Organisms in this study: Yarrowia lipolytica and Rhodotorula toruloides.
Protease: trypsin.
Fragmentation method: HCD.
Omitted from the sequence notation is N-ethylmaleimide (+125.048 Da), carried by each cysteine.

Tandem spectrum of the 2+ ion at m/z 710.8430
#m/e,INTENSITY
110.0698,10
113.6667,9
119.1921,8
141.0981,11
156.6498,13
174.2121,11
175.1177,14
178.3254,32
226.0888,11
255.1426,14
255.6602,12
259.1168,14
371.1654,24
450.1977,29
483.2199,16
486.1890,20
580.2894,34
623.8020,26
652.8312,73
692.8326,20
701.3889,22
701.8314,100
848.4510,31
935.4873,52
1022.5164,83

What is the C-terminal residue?
It is arginine (R).

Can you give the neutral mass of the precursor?
1419.671 Da, where the mass equals 2 times (m/z − 1.00728).

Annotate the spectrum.
175.1177 y1 +R
701.3889 y7
848.4510 y8 +F
935.4873 y9 +S
1022.5164 y10 +S
580.2894 y11^2+ +H
623.8020 y12^2+ +S
486.1890 b5
255.1426 y2-NH3
701.8314 parent-H2O^2+
110.0698 Imm-H

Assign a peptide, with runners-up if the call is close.
SSSHSSFGTALSPR
Conf.: very high, 99%
Also possible: -

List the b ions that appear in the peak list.
b5.